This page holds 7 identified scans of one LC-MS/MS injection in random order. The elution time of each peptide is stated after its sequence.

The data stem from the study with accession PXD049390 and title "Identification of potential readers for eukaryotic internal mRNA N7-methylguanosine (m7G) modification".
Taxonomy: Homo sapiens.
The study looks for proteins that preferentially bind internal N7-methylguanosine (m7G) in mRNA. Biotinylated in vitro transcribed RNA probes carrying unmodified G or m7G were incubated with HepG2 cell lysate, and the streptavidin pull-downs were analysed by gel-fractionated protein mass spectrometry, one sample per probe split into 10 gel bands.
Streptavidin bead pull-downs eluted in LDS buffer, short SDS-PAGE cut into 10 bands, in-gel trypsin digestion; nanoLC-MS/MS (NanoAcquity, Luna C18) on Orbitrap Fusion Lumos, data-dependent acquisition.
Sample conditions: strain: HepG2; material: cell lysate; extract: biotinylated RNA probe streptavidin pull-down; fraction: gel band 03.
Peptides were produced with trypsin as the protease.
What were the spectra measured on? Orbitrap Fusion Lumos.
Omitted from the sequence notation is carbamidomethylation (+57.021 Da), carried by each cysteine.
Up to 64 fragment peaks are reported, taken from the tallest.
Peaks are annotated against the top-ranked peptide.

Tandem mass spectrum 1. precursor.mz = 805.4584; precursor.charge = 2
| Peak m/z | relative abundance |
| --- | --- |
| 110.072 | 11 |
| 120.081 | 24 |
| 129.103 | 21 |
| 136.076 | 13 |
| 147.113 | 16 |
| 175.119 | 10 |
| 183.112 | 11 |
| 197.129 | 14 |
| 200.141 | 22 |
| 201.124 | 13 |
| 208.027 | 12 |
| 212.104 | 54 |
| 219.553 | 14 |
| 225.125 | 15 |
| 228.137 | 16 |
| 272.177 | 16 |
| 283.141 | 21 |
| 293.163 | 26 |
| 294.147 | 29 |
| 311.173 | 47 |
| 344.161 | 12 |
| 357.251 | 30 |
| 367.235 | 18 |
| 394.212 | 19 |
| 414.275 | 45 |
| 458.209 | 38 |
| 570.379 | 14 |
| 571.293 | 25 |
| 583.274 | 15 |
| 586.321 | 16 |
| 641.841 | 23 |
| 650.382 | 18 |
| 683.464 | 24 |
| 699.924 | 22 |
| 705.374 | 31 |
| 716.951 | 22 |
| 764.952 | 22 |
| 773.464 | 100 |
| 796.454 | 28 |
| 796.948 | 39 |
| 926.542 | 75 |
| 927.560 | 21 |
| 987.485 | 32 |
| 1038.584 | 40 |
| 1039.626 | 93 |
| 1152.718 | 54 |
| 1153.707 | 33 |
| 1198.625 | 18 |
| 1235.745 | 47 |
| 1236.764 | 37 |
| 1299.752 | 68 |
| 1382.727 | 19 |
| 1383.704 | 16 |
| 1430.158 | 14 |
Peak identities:
y1-18	129.103
y1	147.113
int PV	197.129
int LN-28	200.141
b2	212.104
int LN	228.137
b3-18	293.163
b3-17	294.147
b3	311.173
b4-64	394.212
y4	414.275
b4	458.209
y5	570.379
b5	571.293
y11(2+)	650.382
y6	683.464
y12(2+)	699.924
precursor-64(2+)	773.464
precursor-18(2+)	796.454
precursor-17(2+)	796.948
y8	926.542
y9	1039.626
y10	1152.718
y11	1299.752
Sequence: NPVM[Oxidation]ILNELRPGLK (very high)
Elution time: 22.8 minutes

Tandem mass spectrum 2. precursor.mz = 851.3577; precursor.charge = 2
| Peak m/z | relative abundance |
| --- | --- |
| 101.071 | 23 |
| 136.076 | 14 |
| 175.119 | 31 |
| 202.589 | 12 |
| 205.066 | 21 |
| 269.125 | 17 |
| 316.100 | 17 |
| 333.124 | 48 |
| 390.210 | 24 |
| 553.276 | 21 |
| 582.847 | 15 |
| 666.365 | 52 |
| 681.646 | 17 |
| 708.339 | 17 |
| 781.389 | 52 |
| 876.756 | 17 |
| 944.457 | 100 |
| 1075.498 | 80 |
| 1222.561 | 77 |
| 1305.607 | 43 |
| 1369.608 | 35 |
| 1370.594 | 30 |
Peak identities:
Imm-Q	101.071
Imm-Y	136.076
y1	175.119
b2	205.066
b3-64	269.125
b3-17	316.100
b3	333.124
y3	390.210
y4	553.276
y5	666.365
y6	781.389
y7	944.457
y8	1075.498
y9	1222.561
y10-64	1305.607
y10	1369.608
Sequence: M[Oxidation]GQM[Oxidation]FMYDLYQSR (very high)
Elution time: 22.5 minutes

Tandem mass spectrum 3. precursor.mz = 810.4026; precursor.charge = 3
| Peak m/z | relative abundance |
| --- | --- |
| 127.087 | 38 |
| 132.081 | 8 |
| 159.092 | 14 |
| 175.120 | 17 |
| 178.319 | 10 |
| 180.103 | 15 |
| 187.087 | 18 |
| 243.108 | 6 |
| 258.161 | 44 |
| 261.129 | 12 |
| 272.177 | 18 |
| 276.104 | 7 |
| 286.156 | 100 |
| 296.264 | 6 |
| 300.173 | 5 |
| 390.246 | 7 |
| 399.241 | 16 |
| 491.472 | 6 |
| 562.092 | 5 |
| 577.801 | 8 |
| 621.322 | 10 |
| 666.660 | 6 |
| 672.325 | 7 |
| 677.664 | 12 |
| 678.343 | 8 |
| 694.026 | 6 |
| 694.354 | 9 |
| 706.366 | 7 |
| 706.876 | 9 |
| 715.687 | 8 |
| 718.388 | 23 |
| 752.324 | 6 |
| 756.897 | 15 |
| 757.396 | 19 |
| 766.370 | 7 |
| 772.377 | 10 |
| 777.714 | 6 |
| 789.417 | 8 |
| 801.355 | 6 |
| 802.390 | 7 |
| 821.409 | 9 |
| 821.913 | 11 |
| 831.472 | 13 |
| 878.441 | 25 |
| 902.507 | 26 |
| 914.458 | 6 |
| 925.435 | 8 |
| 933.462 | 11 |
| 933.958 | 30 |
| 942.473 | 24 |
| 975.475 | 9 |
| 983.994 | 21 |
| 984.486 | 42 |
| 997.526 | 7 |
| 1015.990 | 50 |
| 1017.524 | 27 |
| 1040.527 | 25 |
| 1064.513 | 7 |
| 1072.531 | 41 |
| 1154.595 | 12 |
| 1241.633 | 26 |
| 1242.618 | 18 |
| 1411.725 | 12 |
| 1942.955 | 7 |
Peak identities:
Imm-W	159.092
y1	175.120
int QN	243.108
a2	258.161
int IM[Oxidation]	261.129
int WI-28	272.177
int M[Oxidation]Q	276.104
b2	286.156
int WI	300.173
y3	390.246
b3	399.241
y10(2+)	577.801
y11(2+)	621.322
y18(3+)	677.664
y13(2+)	706.366
y6	718.388
y14(2+)	756.897
y14(2+) M+1	757.396
y15(2+)	821.409
y15(2+) M+1	821.913
y7	831.472
y16(2+)	878.441
y8	902.507
y17-18(2+)	933.462
y17-17(2+)	933.958
y17(2+)	942.473
y18-64(2+)	983.994
y18(2+)	1015.990
y9	1017.524
y19-64(2+)	1040.527
y19(2+)	1072.531
y10	1154.595
y11	1241.633
y13	1411.725
Sequence: VWIM[Oxidation]QNETGISHDAIAQESKR (very high)
Elution time: 19.6 minutes

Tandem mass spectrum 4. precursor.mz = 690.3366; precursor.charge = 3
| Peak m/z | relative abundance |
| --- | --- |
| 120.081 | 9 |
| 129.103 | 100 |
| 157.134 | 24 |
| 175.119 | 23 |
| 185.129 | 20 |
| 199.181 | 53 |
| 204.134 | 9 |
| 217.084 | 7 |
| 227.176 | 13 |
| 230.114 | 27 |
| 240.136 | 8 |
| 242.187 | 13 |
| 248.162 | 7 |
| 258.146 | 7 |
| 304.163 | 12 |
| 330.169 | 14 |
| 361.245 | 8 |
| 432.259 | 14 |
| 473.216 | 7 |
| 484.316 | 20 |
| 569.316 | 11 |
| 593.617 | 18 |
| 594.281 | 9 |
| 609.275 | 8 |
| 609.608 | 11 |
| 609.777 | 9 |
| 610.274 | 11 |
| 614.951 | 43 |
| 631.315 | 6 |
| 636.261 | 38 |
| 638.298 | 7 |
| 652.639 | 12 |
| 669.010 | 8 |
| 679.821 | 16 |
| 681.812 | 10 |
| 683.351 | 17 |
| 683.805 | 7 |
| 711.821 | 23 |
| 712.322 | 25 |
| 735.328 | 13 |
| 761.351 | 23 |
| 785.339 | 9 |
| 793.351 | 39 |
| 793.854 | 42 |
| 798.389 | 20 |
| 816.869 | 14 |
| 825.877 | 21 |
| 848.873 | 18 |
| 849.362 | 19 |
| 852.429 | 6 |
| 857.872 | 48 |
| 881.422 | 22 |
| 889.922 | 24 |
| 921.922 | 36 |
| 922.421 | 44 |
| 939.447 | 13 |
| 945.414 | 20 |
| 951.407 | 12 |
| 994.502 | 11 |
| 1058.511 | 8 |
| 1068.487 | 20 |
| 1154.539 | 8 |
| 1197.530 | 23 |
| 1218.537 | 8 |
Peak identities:
Imm-F	120.081
y1	175.119
a2	199.181
b2	227.176
y2	304.163
y3	432.259
y7(2+)	473.216
b4	484.316
y4	569.316
y9(2+)	609.777
y9(2+) M+1	610.274
y14(3+)	614.951
y15(3+)	652.639
precursor-64(3+)	669.010
y11-64(2+)	679.821
y11(2+)	711.821
y11(2+) M+1	712.322
y12-64(2+)	761.351
y12(2+)	793.351
y12(2+) M+1	793.854
y6	798.389
y13-64(2+)	825.877
y13-18(2+)	848.873
y13-17(2+)	849.362
y13(2+)	857.872
y7-64	881.422
y14-64(2+)	889.922
y14(2+)	921.922
y14(2+) M+1	922.421
y8	1058.511
y9-64	1154.539
y9	1218.537
Sequence: LLKEYGFCIM[Oxidation]DNHKER (very high)
Elution time: 18.6 minutes

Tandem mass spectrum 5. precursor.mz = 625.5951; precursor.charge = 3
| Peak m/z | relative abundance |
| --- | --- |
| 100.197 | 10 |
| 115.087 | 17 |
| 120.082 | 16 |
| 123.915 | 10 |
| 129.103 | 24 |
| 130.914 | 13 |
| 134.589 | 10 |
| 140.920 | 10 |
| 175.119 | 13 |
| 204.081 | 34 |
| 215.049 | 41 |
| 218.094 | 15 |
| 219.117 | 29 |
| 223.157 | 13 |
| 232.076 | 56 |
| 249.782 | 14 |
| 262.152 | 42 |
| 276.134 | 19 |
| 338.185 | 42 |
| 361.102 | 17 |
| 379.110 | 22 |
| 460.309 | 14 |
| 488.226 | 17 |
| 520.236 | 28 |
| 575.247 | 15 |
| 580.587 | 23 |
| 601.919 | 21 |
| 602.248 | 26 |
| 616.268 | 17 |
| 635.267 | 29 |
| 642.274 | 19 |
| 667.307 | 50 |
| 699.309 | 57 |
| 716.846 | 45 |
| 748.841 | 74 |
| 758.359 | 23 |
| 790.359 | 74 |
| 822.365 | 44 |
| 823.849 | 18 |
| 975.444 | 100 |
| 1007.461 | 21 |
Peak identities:
Imm-F	120.082
y1	175.119
a2	204.081
b2	232.076
y2	262.152
int FQ	276.134
b3-18	361.102
b3	379.110
y8(2+)	488.226
y4	520.236
y14(3+)	601.919
y14(3+) M+1	602.248
y5	635.267
y11-64(2+)	667.307
y11(2+)	699.309
y12-64(2+)	716.846
y12(2+)	748.841
y13-64(2+)	790.359
y13(2+)	822.365
y8	975.444
Sequence: ACM[Oxidation]VFQM[Oxidation]PDKDEESR (very high)
Elution time: 15.5 minutes

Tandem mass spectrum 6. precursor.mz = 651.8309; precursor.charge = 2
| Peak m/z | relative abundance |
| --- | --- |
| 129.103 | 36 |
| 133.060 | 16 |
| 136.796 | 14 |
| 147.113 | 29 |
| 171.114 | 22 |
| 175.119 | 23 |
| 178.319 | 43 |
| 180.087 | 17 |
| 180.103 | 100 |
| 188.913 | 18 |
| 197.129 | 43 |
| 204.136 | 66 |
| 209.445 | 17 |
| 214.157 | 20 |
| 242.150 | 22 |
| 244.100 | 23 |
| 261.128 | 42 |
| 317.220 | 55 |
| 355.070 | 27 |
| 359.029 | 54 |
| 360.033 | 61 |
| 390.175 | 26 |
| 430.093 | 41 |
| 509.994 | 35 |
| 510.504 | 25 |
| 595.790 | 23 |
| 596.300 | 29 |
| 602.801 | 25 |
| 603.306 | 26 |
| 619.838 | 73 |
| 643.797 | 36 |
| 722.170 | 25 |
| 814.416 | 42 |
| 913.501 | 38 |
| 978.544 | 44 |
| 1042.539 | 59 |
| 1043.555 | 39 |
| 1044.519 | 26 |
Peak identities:
y1-18	129.103
y1	147.113
b2-64	197.129
y2	204.136
b2	261.128
y3	317.220
b3	390.175
precursor-64(2+)	619.838
y7	814.416
y8	913.501
y9-64	978.544
y9	1042.539
Sequence: LM[Oxidation]EVM[Oxidation]NHVLGK (very high)
Elution time: 15.5 minutes

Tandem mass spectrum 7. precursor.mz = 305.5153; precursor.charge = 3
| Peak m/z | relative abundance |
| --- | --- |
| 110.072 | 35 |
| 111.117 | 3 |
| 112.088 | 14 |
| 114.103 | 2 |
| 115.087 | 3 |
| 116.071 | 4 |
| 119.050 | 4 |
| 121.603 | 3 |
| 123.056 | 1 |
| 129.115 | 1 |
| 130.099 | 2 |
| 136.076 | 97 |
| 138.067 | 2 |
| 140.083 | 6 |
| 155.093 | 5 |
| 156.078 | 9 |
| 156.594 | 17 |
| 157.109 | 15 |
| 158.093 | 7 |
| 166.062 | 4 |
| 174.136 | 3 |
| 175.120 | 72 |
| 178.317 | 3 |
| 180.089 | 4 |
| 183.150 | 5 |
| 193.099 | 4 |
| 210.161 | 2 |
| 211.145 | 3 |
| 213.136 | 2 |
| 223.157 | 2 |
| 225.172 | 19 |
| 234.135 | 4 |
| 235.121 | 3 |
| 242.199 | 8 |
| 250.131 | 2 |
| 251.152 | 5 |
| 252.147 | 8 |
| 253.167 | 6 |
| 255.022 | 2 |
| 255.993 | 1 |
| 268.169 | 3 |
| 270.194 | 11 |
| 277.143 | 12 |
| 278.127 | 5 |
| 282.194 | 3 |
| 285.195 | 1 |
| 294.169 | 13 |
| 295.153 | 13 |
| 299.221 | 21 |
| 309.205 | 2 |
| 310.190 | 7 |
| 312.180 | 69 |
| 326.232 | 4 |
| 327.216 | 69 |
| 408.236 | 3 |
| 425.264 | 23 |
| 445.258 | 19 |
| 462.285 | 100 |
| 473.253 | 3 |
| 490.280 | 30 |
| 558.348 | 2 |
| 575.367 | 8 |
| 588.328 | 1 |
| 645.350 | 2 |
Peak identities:
Imm-H	110.072
Imm-R-17	112.088
a1	129.115
Imm-Y	136.076
y2(2+)	156.594
y1-18	157.109
y1-17	158.093
y1	175.120
y3(2+)	213.136
int IH-28	223.157
a2	242.199
int IH	251.152
b2-17	253.167
b2	270.194
y2-18	294.169
y2-17	295.153
a3	299.221
b3-18	309.205
b3-17	310.190
y2	312.180
b3	327.216
y3-17	408.236
y3	425.264
a4	462.285
b4-17	473.253
b4	490.280
y4	588.328
y5	645.350
Sequence: RLGYIHR (very high)
Elution time: 13.7 minutes